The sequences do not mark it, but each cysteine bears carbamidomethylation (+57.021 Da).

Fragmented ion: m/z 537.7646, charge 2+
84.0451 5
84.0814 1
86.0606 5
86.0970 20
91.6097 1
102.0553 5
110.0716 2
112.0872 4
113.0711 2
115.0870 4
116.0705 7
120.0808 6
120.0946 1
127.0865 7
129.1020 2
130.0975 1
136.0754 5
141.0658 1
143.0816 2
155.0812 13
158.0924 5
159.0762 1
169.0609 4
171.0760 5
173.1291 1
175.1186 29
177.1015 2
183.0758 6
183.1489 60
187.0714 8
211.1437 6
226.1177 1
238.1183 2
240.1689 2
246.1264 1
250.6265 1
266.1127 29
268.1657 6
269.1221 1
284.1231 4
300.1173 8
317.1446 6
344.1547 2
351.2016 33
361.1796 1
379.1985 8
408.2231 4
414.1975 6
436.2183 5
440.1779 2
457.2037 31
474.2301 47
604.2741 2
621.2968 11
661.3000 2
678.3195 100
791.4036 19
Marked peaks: 175.12: y1; 361.18: y3; 474.23: y4; 621.30: y5; 678.32: y6; 791.40: y7; 187.07: b2; 284.12: b3; 158.09: y1-NH3; 344.15: y3-NH3; 457.20: y4-NH3; 604.27: y5-NH3; 169.06: b2-H2O; 266.11: b3-H2O; 379.20: b4-H2O; 436.22: b5-H2O; 102.06: a1; 159.08: a2; 127.09: internal-GP-CO; 143.08: internal-P[+15.9949]G-CO; 155.08: internal-GP; 171.08: internal-P[+15.9949]G; 183.15: internal-PI-CO; 211.14: internal-PI; 268.17: internal-GPI; 300.12: internal-P[+15.9949]GE; 84.05: imm(E-H2O); 86.10: imm(L/I); 112.09: imm(R-NH3); 120.08: imm(F)
Best hit: EGPIGFP[+15.9949]GER
How sure: strong
Monoisotopic mass: 1073.5142 Da | Precursor error: +0.4 ppm | Explained intensity: 81% | Backbone bonds with an ion: 7 of 9 | Neutral mass: 1073.515 Da

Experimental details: The sample comes from Homo sapiens. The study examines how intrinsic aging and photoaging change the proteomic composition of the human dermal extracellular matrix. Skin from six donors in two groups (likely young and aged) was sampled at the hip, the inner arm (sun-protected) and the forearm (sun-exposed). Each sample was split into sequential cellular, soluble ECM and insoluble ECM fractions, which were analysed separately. Sample details: material: skin, inner arm (sun-protected). enzyme=trypsin. The data come from LTQ Orbitrap Velos.